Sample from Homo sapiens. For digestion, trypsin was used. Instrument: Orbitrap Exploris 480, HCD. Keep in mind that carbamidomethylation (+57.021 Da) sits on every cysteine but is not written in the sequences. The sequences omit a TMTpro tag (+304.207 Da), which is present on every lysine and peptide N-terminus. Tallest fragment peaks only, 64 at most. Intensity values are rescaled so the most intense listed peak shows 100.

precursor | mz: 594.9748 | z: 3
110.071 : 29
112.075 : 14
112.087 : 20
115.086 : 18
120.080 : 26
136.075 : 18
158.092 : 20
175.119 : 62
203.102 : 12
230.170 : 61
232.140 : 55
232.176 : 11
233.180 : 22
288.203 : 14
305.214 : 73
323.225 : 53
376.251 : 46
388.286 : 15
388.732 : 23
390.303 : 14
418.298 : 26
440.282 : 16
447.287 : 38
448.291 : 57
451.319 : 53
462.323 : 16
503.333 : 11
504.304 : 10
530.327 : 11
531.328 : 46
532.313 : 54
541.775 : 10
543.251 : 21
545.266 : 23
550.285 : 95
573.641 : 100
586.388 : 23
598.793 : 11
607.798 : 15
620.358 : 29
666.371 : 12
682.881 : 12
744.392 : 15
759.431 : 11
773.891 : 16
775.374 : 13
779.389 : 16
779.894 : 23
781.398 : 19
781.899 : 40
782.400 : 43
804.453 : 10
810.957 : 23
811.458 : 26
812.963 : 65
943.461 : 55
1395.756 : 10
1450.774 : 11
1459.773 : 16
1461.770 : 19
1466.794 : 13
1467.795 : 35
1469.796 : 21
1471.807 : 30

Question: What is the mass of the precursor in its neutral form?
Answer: It is 1781.903 Da, since (m/z − 1.00728) × 3 gives that value.

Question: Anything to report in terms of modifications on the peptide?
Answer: Yes, record deamidation on N3 and oxidation on M8.

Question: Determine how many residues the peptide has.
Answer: Number of residues: 13.

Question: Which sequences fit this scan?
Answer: LSN(deam)RPAFM(ox)PSEGR
Conf.: 0.90
Other possibilities: LSN(deam)RP(ox)AFMPSEGR (confidence 0.05)
The fragments leave the site open.

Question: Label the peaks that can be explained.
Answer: 112.087 -> immonium R-NH3, 120.080 -> immonium F, 158.092 -> y_1-NH3, 175.119 -> y_1, 232.140 -> y_2, 305.214 -> cleaved tag, 388.732 -> b_4 2+, 390.303 -> a_1, 418.298 -> b_1, 545.266 -> y_5, 573.641 -> prec-CH4SO 3+, 620.358 -> b_3, 759.431 -> b_4-NH3, 775.374 -> y_7-CH4SO, 943.461 -> y_9-CH4SO